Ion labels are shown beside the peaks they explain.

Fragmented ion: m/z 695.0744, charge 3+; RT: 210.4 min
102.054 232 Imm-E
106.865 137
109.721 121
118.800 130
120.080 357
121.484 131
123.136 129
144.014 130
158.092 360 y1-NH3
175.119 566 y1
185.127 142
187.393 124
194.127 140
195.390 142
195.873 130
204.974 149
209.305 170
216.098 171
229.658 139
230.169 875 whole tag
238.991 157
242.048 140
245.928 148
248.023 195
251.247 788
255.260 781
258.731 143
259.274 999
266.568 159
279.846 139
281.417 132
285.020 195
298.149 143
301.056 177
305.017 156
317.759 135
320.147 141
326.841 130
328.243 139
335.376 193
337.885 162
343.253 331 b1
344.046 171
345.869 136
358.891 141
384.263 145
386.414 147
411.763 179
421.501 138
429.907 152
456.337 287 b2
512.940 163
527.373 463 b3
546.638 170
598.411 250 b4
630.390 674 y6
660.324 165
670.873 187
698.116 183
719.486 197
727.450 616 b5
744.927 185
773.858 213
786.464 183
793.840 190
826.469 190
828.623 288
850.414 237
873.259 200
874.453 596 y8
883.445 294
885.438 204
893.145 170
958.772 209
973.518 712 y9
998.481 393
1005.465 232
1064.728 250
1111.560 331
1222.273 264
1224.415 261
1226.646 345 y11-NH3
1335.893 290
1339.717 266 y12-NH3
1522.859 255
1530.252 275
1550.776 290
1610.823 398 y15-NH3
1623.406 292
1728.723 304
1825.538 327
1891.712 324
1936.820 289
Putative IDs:
#1 [TMT6plex]-ILAAELNRVEDLLAASR (confidence 99%)
Formula: C88[13C]4H160N25[15N]O28 | Calculated mass: 2082.2000 Da | Matched intensity: 29% | Cleavages seen: 9 of 16 | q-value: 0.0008 | Residues whose order the peaks leave open: L6-R8, E10-D11, L12-S16

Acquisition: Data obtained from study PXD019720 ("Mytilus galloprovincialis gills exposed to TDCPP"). Organism of origin: Mytilus galloprovincialis. Recorded for this sample: run type: fraction series; material: gills; mixed conditions: control, solvent control (acetone) and TDCPP 10 µg/L at 7 and 28 days; extract: high pH reversed-phase peptide fraction; fraction: fraction 6. Digest: trypsin. Instrument | LTQ Orbitrap Elite.